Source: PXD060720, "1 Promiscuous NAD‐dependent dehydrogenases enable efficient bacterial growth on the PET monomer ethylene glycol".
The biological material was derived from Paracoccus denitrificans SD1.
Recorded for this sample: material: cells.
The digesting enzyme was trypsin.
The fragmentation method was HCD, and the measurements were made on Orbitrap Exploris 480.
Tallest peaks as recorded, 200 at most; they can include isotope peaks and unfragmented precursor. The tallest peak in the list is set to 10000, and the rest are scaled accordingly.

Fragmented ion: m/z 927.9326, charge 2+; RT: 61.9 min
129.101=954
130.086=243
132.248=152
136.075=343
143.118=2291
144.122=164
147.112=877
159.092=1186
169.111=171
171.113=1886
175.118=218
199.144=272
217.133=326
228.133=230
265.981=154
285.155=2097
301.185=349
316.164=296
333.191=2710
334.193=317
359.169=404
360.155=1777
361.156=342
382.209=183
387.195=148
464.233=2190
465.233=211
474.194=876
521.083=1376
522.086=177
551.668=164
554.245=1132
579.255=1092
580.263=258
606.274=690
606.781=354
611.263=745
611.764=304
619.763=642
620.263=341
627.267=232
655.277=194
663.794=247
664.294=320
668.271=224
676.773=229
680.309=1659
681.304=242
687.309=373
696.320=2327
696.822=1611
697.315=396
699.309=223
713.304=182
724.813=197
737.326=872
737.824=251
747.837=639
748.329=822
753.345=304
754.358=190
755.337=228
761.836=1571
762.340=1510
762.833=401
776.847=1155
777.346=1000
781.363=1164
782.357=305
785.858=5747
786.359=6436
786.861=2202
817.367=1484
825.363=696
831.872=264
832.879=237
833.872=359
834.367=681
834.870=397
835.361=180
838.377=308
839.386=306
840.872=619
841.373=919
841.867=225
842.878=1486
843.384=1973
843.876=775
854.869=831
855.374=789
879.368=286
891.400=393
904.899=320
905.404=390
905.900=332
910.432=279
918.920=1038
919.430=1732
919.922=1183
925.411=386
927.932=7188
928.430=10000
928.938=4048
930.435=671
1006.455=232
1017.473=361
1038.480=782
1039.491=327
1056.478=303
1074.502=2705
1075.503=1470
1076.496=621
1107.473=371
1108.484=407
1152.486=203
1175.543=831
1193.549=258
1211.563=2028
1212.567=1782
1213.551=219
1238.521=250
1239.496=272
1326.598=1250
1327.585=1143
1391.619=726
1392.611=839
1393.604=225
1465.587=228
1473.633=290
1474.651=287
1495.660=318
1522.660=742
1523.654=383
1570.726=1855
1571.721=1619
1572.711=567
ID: GINPFDHGSLHTDMWK (near certain)
Calculated mass: 1853.8519 Da | Precursor mass error: -0.7 ppm | Intensity explained: 82% | Bond coverage: 14 of 15 | Protein's organism: Paracoccus denitrificans | Residues whose order the peaks leave open: G1-I2
Annotation:
y1-H2O: 129.101
y1-NH3: 130.086
a2: 143.118
a2+i: 144.122
y1: 147.112
immonium W: 159.092
b2: 171.113
int IN: 228.133
b3: 285.155
y2-NH3: 316.164
y2: 333.191
y2+i: 334.193
int NPF: 359.169
int PFD: 360.155
int PFD+i: 361.156
b4: 382.209
y3: 464.233
y3+i: 465.233
int NPFD: 474.194
y4: 579.255
y4+i: 580.263
y10^2: 606.274
y10^2+i: 606.781
b6-NH3: 627.267
y11-NH3^2: 655.277
y11^2: 663.794
y11^2+i: 664.294
y5: 680.309
b13-H2O^2: 687.309
b13^2: 696.320
b13^2+i: 696.822
y12^2: 737.326
y12^2+i: 737.824
b14^2: 761.836
b14^2+i: 762.340
y13-H2O^2: 776.847
y13-H2O^2+i: 777.346
b7: 781.363
y13^2: 785.858
y13^2+i: 786.359
y13^2+2i: 786.861
y6: 817.367
y14-H2O^2: 833.872
y14-NH3^2: 834.367
y14-NH3^2+i: 834.870
b8: 838.377
b8+i: 839.386
y14^2: 842.878
y14^2+i: 843.384
b15^2: 854.869
b15^2+i: 855.374
precursor-H2O^2: 918.920
precursor-NH3^2: 919.430
b9: 925.411
precursor^2: 927.932
precursor^2+i: 928.430
precursor^2+2i: 928.938
y7: 930.435
y8: 1017.473
b10: 1038.480
b10+i: 1039.491
y9-H2O: 1056.478
y9: 1074.502
y9+i: 1075.503
b11: 1175.543
y10-H2O: 1193.549
y10: 1211.563
y10+i: 1212.567
y11: 1326.598
b13: 1391.619
b13+i: 1392.611
b13+2i: 1393.604
y12: 1473.633
b14: 1522.660
b14+i: 1523.654
y13: 1570.726
y13+i: 1571.721
y13+2i: 1572.711